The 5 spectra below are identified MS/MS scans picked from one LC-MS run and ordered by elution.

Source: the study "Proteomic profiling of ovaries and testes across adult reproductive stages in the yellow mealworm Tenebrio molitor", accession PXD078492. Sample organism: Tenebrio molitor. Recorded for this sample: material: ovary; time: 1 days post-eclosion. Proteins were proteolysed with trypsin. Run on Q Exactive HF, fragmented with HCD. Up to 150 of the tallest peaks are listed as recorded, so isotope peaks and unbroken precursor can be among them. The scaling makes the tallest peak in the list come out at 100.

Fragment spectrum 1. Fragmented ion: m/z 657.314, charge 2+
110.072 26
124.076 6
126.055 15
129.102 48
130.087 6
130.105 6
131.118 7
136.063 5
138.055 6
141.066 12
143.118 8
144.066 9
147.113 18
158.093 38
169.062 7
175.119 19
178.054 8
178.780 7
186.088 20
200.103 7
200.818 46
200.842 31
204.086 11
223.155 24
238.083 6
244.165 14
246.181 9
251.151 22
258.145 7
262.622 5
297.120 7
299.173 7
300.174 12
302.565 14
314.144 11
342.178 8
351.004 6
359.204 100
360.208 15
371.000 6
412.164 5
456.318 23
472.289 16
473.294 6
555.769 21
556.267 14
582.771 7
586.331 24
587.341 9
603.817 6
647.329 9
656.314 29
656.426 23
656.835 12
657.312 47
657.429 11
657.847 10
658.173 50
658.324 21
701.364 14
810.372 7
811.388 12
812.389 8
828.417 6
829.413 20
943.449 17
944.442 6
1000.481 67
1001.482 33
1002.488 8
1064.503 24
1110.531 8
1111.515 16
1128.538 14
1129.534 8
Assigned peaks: a2 at 158.093 | b2-NH3 at 169.062 | y1 at 175.119 | b2 at 186.088 | internal AQ at 200.103 | b3-NH3 at 297.120 | b3 at 314.144 | y3-NH3 at 342.178 | y3 at 359.204 | y3 isotope at 360.208 | y4 at 472.289 | y4 isotope at 473.294 | y10-H2O²⁺ at 555.769 | y10-H2O²⁺ isotope at 556.267 | y5 at 586.331 | precursor²⁺ at 657.312 | y6 at 701.364 | y7 at 829.413 | y8 at 943.449 | y9 at 1000.481 | y9 isotope at 1001.482 | y9 2nd isotope at 1002.488 | y10-H2O at 1110.531 | y10-NH3 at 1111.515 | y10 at 1128.538 | y10 isotope at 1129.534
What it could be:
1. NAQGNQN[Deamidated]NLPSR - 0.95
Organism: Tenebrio molitor | Precursor neutral mass: 1312.613 Da | Residues the ladder does not order: N1-A2, P10-S11

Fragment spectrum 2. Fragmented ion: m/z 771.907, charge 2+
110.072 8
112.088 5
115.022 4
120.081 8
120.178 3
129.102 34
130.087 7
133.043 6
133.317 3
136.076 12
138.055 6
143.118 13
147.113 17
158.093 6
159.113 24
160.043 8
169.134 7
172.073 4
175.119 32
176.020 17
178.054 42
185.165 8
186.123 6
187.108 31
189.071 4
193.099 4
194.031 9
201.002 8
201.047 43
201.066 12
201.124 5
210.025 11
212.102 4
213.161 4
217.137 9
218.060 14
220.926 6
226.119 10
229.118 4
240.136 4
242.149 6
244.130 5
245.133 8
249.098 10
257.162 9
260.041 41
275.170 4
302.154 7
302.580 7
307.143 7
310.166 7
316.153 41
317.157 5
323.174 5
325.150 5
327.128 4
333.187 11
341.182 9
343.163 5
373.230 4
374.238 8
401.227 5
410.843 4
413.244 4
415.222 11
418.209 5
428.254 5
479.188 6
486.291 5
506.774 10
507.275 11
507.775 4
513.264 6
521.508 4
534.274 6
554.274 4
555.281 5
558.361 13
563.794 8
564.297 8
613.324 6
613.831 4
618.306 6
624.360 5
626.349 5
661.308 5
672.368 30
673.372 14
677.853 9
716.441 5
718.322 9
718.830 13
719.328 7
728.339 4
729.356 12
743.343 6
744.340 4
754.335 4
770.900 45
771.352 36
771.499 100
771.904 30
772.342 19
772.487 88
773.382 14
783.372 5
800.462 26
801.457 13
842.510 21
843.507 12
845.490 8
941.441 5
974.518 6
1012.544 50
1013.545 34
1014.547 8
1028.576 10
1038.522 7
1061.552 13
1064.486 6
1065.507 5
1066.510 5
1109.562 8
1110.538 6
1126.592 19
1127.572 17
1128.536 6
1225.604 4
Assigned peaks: immonium R-NH3 at 112.088 | y1-NH3 at 158.093 | a2 at 159.113 | y1 at 175.119 | b2 at 187.108 | b3 at 316.153 | b3 isotope at 317.157 | internal EVN-H2O at 325.150 | internal NPD at 327.128 | y3 at 333.187 | internal PDK at 341.182 | internal EVN at 343.163 | b4 at 415.222 | y9²⁺ at 506.774 | y9²⁺ isotope at 507.275 | y9²⁺ 2nd isotope at 507.775 | y10-NH3²⁺ at 555.281 | y10²⁺ at 563.794 | y10²⁺ isotope at 564.297 | y11²⁺ at 613.324 | y11²⁺ isotope at 613.831 | y6 at 672.368 | y6 isotope at 673.372 | y12²⁺ at 677.853 | precursor²⁺ at 770.900 | y7 at 800.462 | y9 at 1012.544 | y9 isotope at 1013.545 | y9 2nd isotope at 1014.547 | b10-H2O at 1061.552 | y10-NH3 at 1109.562 | y10 at 1126.592
What it could be:
1. SVEVNPDKPLEASR selected as M+2 - 0.99
Organism: Tenebrio molitor | Precursor neutral mass: 1541.799 Da (M+2 peak) | Residues the ladder does not order: S1-V2, P6-D7, P9-E11, A12-S13

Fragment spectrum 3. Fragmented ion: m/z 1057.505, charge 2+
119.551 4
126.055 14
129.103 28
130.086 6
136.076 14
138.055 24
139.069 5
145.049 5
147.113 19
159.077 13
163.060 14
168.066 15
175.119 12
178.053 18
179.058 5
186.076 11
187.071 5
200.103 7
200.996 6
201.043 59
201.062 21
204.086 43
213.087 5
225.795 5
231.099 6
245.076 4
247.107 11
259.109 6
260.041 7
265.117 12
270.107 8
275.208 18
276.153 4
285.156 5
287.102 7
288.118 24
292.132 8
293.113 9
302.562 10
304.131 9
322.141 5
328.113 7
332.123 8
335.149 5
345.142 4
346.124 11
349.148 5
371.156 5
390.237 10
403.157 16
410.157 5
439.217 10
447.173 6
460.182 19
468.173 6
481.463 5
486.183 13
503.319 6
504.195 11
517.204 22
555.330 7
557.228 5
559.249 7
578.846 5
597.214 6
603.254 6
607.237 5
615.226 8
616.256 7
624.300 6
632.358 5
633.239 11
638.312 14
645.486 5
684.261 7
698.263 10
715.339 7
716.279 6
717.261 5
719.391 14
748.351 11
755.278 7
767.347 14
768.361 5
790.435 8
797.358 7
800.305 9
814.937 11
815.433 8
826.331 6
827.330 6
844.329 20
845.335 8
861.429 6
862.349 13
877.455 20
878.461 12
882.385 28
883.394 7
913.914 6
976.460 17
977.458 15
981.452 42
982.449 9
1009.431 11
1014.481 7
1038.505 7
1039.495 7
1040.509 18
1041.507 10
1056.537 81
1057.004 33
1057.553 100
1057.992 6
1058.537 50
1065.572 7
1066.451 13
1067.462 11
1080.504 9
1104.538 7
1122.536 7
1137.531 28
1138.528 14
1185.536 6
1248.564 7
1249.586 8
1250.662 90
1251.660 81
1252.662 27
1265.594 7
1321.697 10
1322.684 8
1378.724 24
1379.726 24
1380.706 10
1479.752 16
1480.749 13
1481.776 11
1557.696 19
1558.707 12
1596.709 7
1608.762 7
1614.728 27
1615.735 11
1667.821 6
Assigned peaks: y1-H2O at 129.103 | y1-NH3 at 130.086 | immonium Y at 136.076 | y1 at 147.113 | b2 at 159.077 | b3-H2O at 270.107 | y2 at 275.208 | b3 at 288.118 | internal YSA-H2O at 304.131 | internal YSA at 322.141 | internal ETD-H2O at 328.113 | internal ETD at 346.124 | b4-H2O at 371.156 | y3 at 390.237 | internal TDET at 447.173 | b5-H2O at 486.183 | y4 at 503.319 | b5 at 504.195 | b6-H2O at 615.226 | y5 at 632.358 | b6 at 633.239 | b7-H2O at 716.279 | y6 at 719.391 | y7 at 790.435 | b9-H2O at 844.329 | b9-H2O isotope at 845.335 | b9 at 862.349 | y8 at 877.455 | y8 isotope at 878.461 | y9 at 1040.509 | y9 isotope at 1041.507 | y11 at 1250.662 | y11 isotope at 1251.660 | y11 2nd isotope at 1252.662 | y12 at 1321.697 | y13 at 1378.724 | y13 isotope at 1379.726 | y14 at 1479.752 | y14 isotope at 1480.749
What it could be:
1. TGETDETGAPLYSASEIDKK selected as M+2 - 0.99
Organism: Tenebrio molitor | Precursor neutral mass: 2112.995 Da (M+2 peak) | Residues the ladder does not order: T1-G2, T4-D5, P10-L11

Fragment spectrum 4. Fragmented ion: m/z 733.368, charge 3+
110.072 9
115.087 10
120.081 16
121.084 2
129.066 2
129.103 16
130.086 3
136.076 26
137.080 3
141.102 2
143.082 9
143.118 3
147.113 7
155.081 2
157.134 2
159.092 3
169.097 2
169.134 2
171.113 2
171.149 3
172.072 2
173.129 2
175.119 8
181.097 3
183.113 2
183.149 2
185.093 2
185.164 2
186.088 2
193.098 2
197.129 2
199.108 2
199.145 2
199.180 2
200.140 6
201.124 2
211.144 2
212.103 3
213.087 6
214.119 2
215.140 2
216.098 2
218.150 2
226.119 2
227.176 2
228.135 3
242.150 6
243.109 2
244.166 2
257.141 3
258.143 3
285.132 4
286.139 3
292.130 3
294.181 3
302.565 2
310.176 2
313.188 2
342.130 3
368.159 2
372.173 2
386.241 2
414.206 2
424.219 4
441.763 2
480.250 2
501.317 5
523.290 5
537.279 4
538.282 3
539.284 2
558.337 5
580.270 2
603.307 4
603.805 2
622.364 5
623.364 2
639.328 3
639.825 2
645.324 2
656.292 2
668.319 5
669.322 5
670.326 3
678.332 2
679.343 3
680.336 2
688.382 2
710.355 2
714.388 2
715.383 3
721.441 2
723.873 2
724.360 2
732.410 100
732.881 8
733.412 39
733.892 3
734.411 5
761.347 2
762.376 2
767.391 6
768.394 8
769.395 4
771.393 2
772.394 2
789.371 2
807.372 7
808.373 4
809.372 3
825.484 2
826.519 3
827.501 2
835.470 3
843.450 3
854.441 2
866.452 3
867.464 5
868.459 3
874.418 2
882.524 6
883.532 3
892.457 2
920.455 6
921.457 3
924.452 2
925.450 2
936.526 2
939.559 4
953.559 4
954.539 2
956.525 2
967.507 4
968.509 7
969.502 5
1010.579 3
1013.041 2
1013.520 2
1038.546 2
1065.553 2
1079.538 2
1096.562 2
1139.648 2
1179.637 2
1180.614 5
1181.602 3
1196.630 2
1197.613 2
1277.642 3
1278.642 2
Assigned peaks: immonium F at 120.081 | immonium F isotope at 121.084 | y1-H2O at 129.103 | y1-NH3 at 130.086 | immonium Y at 136.076 | immonium Y isotope at 137.080 | y1 at 147.113 | y2 at 310.176 | internal NVV at 313.188 | internal PDE at 342.130 | y3 at 424.219 | y4 at 523.290 | y5 at 622.364 | y5 isotope at 623.364 | y11²⁺ at 639.328 | y11²⁺ isotope at 639.825 | internal PDETNV at 656.292 | b5 at 678.332 | b6-H2O at 789.371 | b6 at 807.372 | b6 isotope at 808.373 | b6 2nd isotope at 809.372 | y7 at 835.470 | a7 at 892.457 | b7 at 920.455 | b7 isotope at 921.457 | y8 at 936.526 | y9 at 1065.553 | y11 at 1277.642 | y11 isotope at 1278.642
What it could be:
1. KC[Carbamidomethyl]FIEEIPDETNVVVNYK selected as M+1 - 0.99
Organism: Tenebrio molitor | Precursor neutral mass: 2197.082 Da (M+1 peak) | Residues the ladder does not order: K1-E5, P8-D9, N12-V13

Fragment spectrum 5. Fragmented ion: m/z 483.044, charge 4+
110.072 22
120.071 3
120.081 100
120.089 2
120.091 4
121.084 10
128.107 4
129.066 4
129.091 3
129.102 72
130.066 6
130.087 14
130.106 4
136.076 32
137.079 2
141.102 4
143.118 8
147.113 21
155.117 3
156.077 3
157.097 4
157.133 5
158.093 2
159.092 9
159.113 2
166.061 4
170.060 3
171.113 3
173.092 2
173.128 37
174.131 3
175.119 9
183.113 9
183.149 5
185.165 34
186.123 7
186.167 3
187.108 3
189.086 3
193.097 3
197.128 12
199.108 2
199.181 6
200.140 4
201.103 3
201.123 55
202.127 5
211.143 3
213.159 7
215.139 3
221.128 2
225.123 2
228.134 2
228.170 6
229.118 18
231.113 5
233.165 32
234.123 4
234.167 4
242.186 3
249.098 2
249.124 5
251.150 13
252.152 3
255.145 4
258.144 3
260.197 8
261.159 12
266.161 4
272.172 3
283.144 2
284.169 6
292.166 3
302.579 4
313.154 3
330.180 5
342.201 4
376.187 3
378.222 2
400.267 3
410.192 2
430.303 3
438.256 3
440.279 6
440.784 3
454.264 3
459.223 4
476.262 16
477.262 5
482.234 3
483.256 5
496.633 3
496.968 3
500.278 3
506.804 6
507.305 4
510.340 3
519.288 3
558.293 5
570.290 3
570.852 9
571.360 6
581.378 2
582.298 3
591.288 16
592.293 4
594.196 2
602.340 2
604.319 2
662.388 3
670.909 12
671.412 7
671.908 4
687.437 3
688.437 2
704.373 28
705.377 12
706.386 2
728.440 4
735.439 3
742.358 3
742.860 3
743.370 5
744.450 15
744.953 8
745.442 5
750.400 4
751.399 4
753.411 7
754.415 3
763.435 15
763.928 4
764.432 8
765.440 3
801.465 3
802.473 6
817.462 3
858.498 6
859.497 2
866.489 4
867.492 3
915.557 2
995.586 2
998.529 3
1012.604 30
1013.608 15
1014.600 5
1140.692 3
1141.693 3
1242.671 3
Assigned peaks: immonium F at 120.081 | immonium F isotope at 121.084 | y1-H2O at 129.102 | y1-NH3 at 130.087 | y1-H2O isotope at 130.106 | y1 at 147.113 | a2 at 185.165 | a2 isotope at 186.167 | b2 at 213.159 | y2-H2O at 242.186 | y2 at 260.197 | internal LDL at 342.201 | internal DLF at 376.187 | y4 at 430.303 | internal KPID at 454.264 | y13³⁺ at 496.633 | y13³⁺ isotope at 496.968 | y9²⁺ at 506.804 | y9²⁺ isotope at 507.305 | y10²⁺ at 570.852 | y12²⁺ at 670.909 | y12²⁺ isotope at 671.412 | y12²⁺ 2nd isotope at 671.908 | y6 at 687.437 | y6 isotope at 688.437 | y13-H2O²⁺ at 735.439 | y13²⁺ at 744.450 | y13²⁺ isotope at 744.953 | y7 at 802.473 | y15²⁺ at 858.498 | y8 at 915.557 | b9-H2O at 995.586 | y9 at 1012.604 | y9 isotope at 1013.608 | y10 at 1140.692 | y10 isotope at 1141.693
What it could be:
1. VLDLFTVKPIDKEGIIK selected as M+1 - 0.99
Organism: Tenebrio molitor | Precursor neutral mass: 1928.147 Da (M+1 peak) | Residues the ladder does not order: V1-L2, D3-L4, T6-V7, K12-E13, G14-I15